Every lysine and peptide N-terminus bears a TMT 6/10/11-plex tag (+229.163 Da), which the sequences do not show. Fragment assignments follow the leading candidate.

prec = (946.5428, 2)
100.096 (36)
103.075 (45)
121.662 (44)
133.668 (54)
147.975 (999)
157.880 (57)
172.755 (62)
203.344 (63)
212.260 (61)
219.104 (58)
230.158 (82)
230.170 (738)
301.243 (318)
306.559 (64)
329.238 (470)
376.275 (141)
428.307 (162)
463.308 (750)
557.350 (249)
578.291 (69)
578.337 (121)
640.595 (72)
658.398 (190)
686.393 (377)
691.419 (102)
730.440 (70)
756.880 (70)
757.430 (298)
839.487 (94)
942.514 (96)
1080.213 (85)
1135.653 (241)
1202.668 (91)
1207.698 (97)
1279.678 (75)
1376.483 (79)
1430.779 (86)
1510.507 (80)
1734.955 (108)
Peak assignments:
m/z 463.31: y2
m/z 230.17: intact tag
m/z 329.24: b1
m/z 686.39: b4
m/z 301.24: a1
m/z 757.43: b5
m/z 557.35: b3
m/z 1135.65: y8
m/z 658.40: a4
m/z 428.31: b2
m/z 376.28: y1
m/z 578.34: y3
m/z 691.42: y4
Best candidate: VVEEAPSIFLDSK, 0.99
Mods: only the fixed ones
Molecular formula: C81[13C]8H144N16[15N]2O26
Observed mass: 1891.071 Da

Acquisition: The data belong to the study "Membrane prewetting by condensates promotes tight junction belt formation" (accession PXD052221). Material from Canis lupus familiaris was analysed. Sample details: strain: MDCK-II. Protease: trypsin. Spectrometer: Orbitrap Fusion Lumos.